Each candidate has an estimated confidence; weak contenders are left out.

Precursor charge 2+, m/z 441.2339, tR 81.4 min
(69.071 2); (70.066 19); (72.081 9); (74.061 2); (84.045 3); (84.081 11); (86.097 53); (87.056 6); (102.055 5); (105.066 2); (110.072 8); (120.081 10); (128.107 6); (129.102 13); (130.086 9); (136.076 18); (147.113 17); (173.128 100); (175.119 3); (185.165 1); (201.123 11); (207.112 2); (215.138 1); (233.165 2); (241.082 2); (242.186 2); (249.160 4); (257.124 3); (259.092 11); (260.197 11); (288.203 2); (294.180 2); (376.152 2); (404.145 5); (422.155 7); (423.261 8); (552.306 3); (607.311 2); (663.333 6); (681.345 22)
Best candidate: SIEEYLK
Est. probability: 0.99
Molecular formula: C40H64N8O14; Mass error: -1.1 ppm; Share of listed intensity explained: 78%; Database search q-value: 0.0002; Protein's organism: Mus musculus; Observed mass: 880.453 Da
What each peak is: E-H2O immonium at 84.045, K-NH3 immonium at 84.081, L/I immonium at 86.097, E immonium at 102.055, y1-H2O at 129.102, y1-NH3 at 130.086, Y immonium at 136.076, y1 at 147.113, a2 at 173.128, b2 at 201.123, int(EE-H2O) at 241.082, y2-H2O at 242.186, int(EE) at 259.092, y2 at 260.197, int(EEY-H2O) at 404.145, int(EEY) at 422.155, y3 at 423.261, y4 at 552.306, y5-H2O at 663.333, y5 at 681.345

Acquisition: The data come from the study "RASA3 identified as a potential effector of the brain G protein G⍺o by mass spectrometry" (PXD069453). Sample origin: Mus musculus. Experimental condition: material: whole brain lysate immunoprecipitate; treatment: anti-Gαo IP, GDP; dose: 100 µM nucleotide; extract: gel plug in-gel tryptic digest. Protease: trypsin. Setup: Q Exactive Plus, HCD.